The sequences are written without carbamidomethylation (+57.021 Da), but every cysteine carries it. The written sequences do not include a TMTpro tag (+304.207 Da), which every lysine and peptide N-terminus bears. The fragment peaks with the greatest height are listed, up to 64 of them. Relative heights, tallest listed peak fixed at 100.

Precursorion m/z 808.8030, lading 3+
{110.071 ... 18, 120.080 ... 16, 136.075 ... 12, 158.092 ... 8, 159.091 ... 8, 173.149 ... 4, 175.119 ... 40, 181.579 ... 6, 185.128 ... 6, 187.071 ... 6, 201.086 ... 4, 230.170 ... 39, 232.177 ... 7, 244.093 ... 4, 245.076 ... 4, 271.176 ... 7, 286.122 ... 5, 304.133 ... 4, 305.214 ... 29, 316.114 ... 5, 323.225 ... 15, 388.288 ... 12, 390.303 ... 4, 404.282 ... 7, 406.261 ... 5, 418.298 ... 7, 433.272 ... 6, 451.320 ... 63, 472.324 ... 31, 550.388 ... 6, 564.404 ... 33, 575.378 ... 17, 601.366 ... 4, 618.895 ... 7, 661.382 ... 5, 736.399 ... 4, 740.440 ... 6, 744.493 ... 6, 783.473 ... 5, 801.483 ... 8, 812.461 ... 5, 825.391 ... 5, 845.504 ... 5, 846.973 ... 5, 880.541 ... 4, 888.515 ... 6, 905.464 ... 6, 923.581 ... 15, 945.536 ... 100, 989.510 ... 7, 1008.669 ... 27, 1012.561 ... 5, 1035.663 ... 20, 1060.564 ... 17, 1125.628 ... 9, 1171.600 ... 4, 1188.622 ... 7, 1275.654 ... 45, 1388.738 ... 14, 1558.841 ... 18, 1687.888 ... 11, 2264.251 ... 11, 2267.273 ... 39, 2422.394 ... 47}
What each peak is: y9 = 945.536, y12 = 1275.654, y1 = 175.119, y4 = 472.324, cleaved tag = 305.214, y15 = 1558.841, y10 = 1060.564, b5 2+ = 575.378, b3 = 923.581, y13 = 1388.738, y16 = 1687.888, y7 = 801.483, y1-NH3 = 158.092, b6 2+ = 618.895, y11 = 1188.622, y2-NH3 = 271.176, internal AL = 185.128, b8 2+ = 740.440, y8 = 888.515, internal EG = 187.071, b11-H2O 2+ = 846.973, b10 2+ = 812.461, y7-H2O = 783.473, b14 2+ = 1012.561, internal EA = 201.086, internal QD = 244.093, y5 = 601.366, y11-NH3 = 1171.600
Potential peptides: {"KEGLISQDGSSLEALLR": "very high"}
Calculated monoisotopic mass: 2423.3881 Da | Precursor mass error: -0.4 ppm | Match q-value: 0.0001 | Protein's organism: Mus musculus | Observed mass: 2423.387 Da | Order not fixed by the main ion series: S11-L12

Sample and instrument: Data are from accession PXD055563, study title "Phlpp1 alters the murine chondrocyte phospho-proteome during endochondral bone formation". The sample analysed here came from Mus musculus. Experimental condition: material: chondrocytes; extract: total protein (unenriched); fraction: 08. Protease: trypsin. Recorded on Orbitrap Fusion Lumos.